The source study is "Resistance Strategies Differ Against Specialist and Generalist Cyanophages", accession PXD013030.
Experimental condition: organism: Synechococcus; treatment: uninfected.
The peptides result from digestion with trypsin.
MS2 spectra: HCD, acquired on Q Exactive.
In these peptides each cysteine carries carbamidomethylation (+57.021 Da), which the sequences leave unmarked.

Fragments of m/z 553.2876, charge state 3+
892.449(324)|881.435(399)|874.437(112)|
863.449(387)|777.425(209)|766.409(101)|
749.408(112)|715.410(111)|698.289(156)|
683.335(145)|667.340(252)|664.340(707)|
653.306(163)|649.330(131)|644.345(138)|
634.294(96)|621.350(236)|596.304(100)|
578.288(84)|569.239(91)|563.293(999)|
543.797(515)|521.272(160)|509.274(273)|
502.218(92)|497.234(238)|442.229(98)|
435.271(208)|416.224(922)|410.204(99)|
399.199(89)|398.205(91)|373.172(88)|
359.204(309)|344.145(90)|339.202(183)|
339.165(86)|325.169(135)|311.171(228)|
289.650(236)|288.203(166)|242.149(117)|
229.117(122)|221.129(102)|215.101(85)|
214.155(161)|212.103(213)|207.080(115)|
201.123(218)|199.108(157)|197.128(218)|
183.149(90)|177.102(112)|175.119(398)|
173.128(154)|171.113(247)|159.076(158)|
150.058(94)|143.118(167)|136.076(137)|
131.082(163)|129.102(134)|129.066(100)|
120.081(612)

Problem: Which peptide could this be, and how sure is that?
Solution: PTPNVSAVDLTFGPSR, 99%

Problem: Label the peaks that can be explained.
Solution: 120.081 (immonium F), 131.082 (internal SA-CO), 159.076 (internal SA), 171.113 (a2), 175.119 (y1), 199.108 (b2), 201.123 (internal DL-CO), 212.103 (internal PN), 215.101 (internal VD), 229.117 (internal DL), 311.171 (internal PNV), 359.204 (y3), 373.172 (internal SAVD), 398.205 (internal PNVS), 399.199 (y4-NH3), 410.204 (b4), 416.224 (y4), 509.274 (b5), 563.293 (y5), 578.288 (b6-H2O), 596.304 (b6), 649.330 (b7-H2O), 664.340 (y6), 667.340 (b7), 766.409 (b8), 777.425 (y7), 874.437 (y8-H2O), 881.435 (b9), 892.449 (y8)

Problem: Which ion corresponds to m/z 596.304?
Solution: What appears at m/z 596.304 is b6, namely the first 6 residues (PTPNVS), charge 1+.

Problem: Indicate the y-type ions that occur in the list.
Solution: y1, y3, y4, y5, y6, y7 and y8.